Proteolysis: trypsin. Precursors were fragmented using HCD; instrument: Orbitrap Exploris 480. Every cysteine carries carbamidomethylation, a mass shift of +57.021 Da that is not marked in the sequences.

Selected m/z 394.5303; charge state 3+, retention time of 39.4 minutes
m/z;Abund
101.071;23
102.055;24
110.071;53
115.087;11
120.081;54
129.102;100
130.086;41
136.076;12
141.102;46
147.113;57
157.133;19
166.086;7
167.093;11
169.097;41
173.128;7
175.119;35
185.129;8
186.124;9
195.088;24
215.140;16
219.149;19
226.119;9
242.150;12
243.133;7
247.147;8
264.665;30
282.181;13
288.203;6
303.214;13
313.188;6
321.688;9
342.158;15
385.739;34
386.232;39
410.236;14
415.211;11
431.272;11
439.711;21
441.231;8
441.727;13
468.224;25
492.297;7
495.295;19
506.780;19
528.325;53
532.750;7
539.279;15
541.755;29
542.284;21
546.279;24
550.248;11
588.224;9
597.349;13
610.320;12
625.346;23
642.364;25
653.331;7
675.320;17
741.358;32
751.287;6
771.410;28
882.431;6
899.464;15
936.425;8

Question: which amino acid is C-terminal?
That is lysine (K).

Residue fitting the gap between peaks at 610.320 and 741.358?
Delta = 131.038; match: methionine (M) (residue mass 131.040).

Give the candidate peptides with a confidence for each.
VFGHMDYGKK, 0.99

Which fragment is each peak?
110.071 → imm(H)
120.081 → imm(F)
129.102 → y1-H2O
130.086 → y1-NH3
136.076 → imm(Y)
147.113 → y1
219.149 → a2
247.147 → b2
342.158 → int(FGH)
439.711 → y7++
441.231 → b4
468.224 → y8++
495.295 → y4
532.750 → y9-H2O++
541.755 → y9++
610.320 → y5
741.358 → y6

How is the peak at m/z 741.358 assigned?
You are looking at y6 at m/z 741.358, which corresponds to the last 6 residues (MDYGKK), charge 1+.

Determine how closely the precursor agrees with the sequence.
Calculated m/z: 394.5306; error: -0.7 ppm.